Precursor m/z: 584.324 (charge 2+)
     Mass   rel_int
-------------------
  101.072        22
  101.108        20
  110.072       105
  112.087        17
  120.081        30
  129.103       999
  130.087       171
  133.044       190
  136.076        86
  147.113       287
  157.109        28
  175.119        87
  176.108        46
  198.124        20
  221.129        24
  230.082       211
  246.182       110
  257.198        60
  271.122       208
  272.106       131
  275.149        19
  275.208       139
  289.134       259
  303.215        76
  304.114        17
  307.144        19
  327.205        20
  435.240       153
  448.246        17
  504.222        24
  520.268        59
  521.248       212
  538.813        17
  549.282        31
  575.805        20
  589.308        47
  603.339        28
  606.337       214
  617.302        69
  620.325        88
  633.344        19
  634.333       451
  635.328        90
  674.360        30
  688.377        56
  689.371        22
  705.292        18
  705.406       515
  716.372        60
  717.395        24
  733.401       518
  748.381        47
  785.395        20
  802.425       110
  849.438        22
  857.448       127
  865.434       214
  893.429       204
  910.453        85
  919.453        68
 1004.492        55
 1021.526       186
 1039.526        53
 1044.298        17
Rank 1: RYSNLVC(cam)KK
Chance of being right: 0.90
Elemental formula: C50H86N16O14S; Explained intensity: 66%; Organism: Neurospora crassa; Precursor neutral mass: 1166.633 Da; Residues whose order the peaks leave open: R1-N4
Explained peaks:
  101.11 imm. K
  112.09 imm. R-17
  129.10 y1-18
  130.09 y1-17
  133.04 imm. C(cam)
  136.08 imm. Y
  147.11 y1
  257.20 y2-18
  275.21 y2
  327.21 NLV internal
  435.24 y3
  504.22 b4-17
  521.25 b4
  575.81 precursor-17^2
  606.34 a5
  617.30 b5-17
  634.33 b5
  705.41 a6
  716.37 b6-17
  733.40 b6
  865.43 a7
  893.43 b7
  1004.49 b8-17
  1021.53 b8

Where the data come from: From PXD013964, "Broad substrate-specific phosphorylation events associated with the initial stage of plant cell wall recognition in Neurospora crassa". Organism: Neurospora crassa. Recorded for this sample: strain: FGSC 2489; genotype: wild type; medium: Vogel's salts, pre-grown on 2% sucrose; treatment: D-xylose; dose: 2 mM; time: 2 minute. The digestion used trypsin. The mass spectrometer used for acquisition was Q Exactive.